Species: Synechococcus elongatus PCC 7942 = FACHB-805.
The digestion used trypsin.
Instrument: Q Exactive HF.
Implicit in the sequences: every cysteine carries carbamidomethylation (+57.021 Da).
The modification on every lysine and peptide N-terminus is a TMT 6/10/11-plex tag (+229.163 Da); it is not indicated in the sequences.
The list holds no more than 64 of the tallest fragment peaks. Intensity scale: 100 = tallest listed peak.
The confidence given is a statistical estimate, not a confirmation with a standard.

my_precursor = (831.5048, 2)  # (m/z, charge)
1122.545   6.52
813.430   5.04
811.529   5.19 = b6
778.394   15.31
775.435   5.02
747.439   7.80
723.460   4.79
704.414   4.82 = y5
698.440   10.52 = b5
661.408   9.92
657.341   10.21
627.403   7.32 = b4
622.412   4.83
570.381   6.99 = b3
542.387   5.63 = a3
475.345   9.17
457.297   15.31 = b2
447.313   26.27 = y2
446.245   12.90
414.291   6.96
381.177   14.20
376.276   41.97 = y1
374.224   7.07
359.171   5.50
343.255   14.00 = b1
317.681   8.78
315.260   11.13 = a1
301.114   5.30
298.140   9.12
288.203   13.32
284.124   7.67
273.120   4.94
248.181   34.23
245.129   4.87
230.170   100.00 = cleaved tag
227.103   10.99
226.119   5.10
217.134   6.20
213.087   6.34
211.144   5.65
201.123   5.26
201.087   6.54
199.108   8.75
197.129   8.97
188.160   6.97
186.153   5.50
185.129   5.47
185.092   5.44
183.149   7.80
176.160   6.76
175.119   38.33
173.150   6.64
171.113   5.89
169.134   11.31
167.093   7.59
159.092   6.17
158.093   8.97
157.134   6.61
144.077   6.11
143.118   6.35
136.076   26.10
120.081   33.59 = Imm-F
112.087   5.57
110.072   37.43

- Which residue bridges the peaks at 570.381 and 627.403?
  With a residue mass of 57.021, glycine (G) matches the gap of 57.022.

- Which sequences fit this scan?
  INLGALFAADAK (very strong)

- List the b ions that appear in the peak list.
  b1, b2, b3, b4, b5 and b6.

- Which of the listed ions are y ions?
  y1, y2 and y5.

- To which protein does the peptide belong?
  DUF1400 domain-containing protein (Synpcc7942_0834, Q31Q04), residues 149 to 160; it is shared, with other genes numbering 1.

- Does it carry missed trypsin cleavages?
  No.